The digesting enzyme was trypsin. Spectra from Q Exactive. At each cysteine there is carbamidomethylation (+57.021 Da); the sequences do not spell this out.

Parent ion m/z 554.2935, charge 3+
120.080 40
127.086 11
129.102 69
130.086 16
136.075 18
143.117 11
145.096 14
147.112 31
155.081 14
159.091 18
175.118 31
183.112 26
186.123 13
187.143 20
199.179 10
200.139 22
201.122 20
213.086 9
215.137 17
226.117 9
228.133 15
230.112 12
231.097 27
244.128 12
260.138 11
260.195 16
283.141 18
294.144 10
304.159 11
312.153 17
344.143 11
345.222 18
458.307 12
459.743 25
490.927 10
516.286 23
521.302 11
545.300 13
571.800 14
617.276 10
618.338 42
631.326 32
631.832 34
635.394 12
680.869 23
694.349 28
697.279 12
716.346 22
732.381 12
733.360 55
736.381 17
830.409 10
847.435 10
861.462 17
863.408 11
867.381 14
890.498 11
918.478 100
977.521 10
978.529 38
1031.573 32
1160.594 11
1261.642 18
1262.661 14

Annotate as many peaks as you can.
mz,ion
175.118,y1 +R
345.222,y3 +GL
458.307,y4 +I
618.338,y5 +C
733.360,y6 +D
861.462,y7 +K
918.478,y8 +G
459.743,y8^2
1031.573,y9 +I
516.286,y9^2
1160.594,y10 +E
1261.642,y11 +T
631.326,y11^2
680.869,y12^2 +V
716.346,y6-17
571.800,y10-18^2
736.381,y13-17^2
155.081,b2-18
283.141,b3-18
145.096,a2
183.112,int. VT-18
186.123,int. GK
200.139,int. QV-28
201.122,int. VT
213.086,int. TE-18
228.133,int. QV
230.112,int. TQ
231.097,int. TE
244.128,int. KD
631.832,y11^2 M+1

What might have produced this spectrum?
* ATQVTEIGKDCIGLR | very high

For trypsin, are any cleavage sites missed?
1 altogether: after K9.

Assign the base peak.
m/z 918.478, ion y8, the last 8 residues (GKDCIGLR), charge 1+.